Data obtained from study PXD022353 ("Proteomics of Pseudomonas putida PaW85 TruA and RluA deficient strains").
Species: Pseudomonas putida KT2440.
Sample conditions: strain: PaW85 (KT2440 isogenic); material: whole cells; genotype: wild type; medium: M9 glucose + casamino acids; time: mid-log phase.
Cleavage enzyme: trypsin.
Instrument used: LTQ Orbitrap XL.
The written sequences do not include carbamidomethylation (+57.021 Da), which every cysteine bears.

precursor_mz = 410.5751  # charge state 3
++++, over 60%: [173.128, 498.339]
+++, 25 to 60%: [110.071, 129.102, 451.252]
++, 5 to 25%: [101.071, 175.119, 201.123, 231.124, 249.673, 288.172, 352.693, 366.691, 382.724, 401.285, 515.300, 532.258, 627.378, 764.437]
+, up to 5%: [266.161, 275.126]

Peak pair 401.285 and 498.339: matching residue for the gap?
The spacing of 97.054 matches proline (P), whose residue mass is 97.053.

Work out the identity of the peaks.
  110.071 H immonium
  173.128 a(2)
  175.119 y(1)
  201.123 b(2)
  249.673 y(4)^2
  266.161 internal KH
  275.126 internal HH
  366.691 b(6)^2
  382.724 y(6)^2
  401.285 y(3)
  451.252 y(7)^2
  498.339 y(4)
  515.300 y(8)^2
  532.258 internal KHHE
  627.378 y(5)
  764.437 y(6)

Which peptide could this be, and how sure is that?
TVKHHEPLIR 99%

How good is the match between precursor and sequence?
Calculation gives m/z 410.5753, hence an error of -0.5 ppm.

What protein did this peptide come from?
Flagellar protein FliL (PP_5209, Q88CH2), residues 88 to 97.

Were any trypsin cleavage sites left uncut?
Yes, 1; the enzyme did not cut after K3.